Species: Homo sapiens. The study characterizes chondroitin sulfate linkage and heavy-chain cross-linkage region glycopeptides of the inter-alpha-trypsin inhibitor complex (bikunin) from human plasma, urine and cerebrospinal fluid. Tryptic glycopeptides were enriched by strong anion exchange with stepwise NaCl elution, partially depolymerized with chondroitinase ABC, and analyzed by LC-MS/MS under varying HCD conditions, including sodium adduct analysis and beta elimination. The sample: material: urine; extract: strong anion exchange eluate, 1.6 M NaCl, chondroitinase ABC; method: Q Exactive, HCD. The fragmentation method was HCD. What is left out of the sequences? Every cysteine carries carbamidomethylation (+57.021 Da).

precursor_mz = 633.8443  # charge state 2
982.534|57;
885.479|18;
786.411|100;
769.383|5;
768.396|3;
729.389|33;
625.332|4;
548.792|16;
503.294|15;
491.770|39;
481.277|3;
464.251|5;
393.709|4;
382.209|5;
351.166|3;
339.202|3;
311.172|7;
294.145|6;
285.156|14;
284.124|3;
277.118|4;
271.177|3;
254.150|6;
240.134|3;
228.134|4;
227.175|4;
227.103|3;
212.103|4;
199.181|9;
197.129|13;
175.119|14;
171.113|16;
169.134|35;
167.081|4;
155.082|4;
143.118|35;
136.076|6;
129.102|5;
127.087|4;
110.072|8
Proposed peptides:
  GLNPVGPESQIR [0.99]
Mods: none
Chemical formula: C54H91N17O18
Error: +1.0 ppm
Matched intensity: 90%
Protein: BPI fold-containing family B member 2 (BPIFB2, Q8N4F0)
Observed mass: 1265.674 Da
Order taken from the database: G1-L2, P7-E8, S9-I11
Peaks accounted for:
int(GP-CO) 127.087
a2 143.118
int(GP) 155.082
int(PV-CO) 169.134
b2 171.113
y1 175.119
int(PV) 197.129
int(NP) 212.103
int(PE) 227.103
int(LN) 228.134
int(PVG) 254.150
y2-NH3 271.177
int(GPE) 284.124
b3 285.156
int(NPV) 311.172
b4 382.209
y7++ 393.709
b5-NH3 464.251
b5 481.277
y9++ 491.770
y4 503.294
y10++ 548.792
precursor-NH3++ 625.332
y6 729.389
y7-H2O 768.396
y7-NH3 769.383
y7 786.411
y8 885.479
y9 982.534